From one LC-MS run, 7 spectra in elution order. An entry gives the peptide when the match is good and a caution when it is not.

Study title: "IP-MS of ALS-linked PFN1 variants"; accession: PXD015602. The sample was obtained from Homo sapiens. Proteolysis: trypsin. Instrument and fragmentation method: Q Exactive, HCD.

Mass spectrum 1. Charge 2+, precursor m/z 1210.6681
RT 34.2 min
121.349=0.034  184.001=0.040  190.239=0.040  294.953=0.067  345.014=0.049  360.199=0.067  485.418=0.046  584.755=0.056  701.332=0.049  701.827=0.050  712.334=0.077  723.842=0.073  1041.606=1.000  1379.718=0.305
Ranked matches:
#1 SVEVLIRIMM(ox)QLVSVAKSSEGK - 55%
Ion assignments: 1379.718 [y13], 1041.606 [b9]

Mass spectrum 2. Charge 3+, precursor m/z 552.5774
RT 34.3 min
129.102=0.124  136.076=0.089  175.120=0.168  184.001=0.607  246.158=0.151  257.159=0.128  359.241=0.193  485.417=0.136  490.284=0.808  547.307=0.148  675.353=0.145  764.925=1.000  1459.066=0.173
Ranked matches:
#1 SGGGGLM(ox)EEM(ox)NAMLAR - 90%
Molecular formula: C64H110N20O25S3
Protein match: Vasodilator-stimulated phosphoprotein (VASP, P50552)
Order taken from the database: S1-M10, N11-A12
Ion assignments: 175.120 [y1], 246.158 [y2], 359.241 [y3], 490.284 [y4], 675.353 [y6]

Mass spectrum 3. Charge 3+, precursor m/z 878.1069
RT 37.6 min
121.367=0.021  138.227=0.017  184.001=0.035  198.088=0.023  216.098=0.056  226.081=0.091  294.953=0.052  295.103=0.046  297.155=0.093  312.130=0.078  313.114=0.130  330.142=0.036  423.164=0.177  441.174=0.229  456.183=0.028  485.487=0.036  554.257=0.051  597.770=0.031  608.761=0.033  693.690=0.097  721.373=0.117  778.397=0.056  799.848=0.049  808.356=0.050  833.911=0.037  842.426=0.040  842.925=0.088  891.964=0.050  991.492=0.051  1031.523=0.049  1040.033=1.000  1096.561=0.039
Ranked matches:
#1 (pyro)-QNSQLPAQVQNGPSQEELEIQRR - 90%
Molecular formula: C109H178N36O40
Protein match: Protein enabled homolog (ENAH, Q8N8S7)
Order taken from the database: Q1-N2, A7-Q8, G12-R23
Ion assignments: 721.373 [y12(2+)], 778.397 [y13(2+)], 842.426 [y14(2+)], 891.964 [y15(2+)], 991.492 [y17(2+)], 1040.033 [y18(2+)], 1096.561 [y19(2+)], 226.081 [b2], 313.114 [b3], 441.174 [b4], 554.257 [b5], 833.911 [y14-NH3(2+)], 1031.523 [y18-NH3(2+)], 295.103 [b3-H2O], 423.164 [b4-H2O], 198.088 [a2], 216.098 [int(SQ)], 297.155 [int(PAQ)], 312.130 [int(NSQ-H2O)], 330.142 [int(NSQ)]

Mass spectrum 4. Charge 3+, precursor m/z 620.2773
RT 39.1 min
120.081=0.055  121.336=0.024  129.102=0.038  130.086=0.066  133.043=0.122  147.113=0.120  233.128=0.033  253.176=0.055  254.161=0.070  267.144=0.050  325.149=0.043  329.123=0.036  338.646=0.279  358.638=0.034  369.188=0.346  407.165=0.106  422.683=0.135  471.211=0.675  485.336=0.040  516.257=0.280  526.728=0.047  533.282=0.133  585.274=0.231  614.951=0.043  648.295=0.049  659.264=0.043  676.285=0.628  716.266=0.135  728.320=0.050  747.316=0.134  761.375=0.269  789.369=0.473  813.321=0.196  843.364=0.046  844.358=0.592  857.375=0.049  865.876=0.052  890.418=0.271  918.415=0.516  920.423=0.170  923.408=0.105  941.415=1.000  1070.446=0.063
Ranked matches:
#1 VQHHM(ox)APTKDEFDC(cam)K - 80%
Ion assignments: 147.113 [y1], 813.321 [y6], 407.165 [y6(2+)], 941.415 [y7], 471.211 [y7(2+)], 325.149 [b5(2+)], 918.415 [b8], 129.102 [y1-H2O], 130.086 [y1-NH3], 923.408 [y7-H2O], 120.081 [imm. F], 133.043 [imm. C(cam)]

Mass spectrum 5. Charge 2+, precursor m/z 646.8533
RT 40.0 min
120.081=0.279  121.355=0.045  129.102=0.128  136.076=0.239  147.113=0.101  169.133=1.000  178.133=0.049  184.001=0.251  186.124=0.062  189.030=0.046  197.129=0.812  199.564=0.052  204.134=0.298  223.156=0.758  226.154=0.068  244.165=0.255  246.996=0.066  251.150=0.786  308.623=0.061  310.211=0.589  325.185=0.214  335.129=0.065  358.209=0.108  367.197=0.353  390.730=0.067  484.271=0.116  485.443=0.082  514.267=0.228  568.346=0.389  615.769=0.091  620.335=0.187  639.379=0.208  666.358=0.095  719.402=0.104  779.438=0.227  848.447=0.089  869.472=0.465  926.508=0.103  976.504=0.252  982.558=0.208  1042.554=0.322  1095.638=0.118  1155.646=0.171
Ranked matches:
#1 HLSSLQLFYGK - 99%
Molecular formula: C61H93N15O16
Protein match: Sodium channel modifier 1 (SCNM1, Q9BWG6)
Order taken from the database: S3-Q6
Ion assignments: 147.113 [y1], 204.134 [y2], 367.197 [y3], 514.267 [y4], 1042.554 [y9], 1155.646 [y10], 251.150 [b2], 666.358 [b6], 779.438 [b7], 926.508 [b8], 129.102 [y1-H2O], 186.124 [y2-H2O], 223.156 [a2], 120.081 [imm. F], 136.076 [imm. Y]

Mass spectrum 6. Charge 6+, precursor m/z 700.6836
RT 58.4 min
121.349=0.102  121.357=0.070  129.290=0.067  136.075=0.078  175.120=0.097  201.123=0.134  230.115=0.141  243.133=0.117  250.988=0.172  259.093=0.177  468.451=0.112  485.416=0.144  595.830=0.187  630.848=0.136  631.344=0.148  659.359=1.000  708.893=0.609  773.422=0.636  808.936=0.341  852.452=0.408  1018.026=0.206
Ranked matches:
#1 EELDKYWSQQIEESTTVVTTQSAEVGAAETTLTELRR - 60%
Ion assignments: 175.120 [y1], 630.848 [y11(2+)], 659.359 [y12(2+)], 708.893 [y13(2+)], 773.422 [y14(2+)], 808.936 [y15(2+)], 852.452 [y16(2+)], 259.093 [b2], 201.123 [int(TV)], 230.115 [int(TQ)], 243.133 [int(EL)], 136.075 [imm. Y], 631.344 [y11(2+) 13C]

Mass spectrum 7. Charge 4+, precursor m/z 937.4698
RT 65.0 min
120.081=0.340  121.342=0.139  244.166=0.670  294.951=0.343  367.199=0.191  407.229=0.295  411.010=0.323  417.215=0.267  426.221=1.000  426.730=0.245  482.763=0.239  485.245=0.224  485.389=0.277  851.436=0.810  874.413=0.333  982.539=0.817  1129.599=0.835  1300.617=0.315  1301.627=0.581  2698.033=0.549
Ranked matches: unknown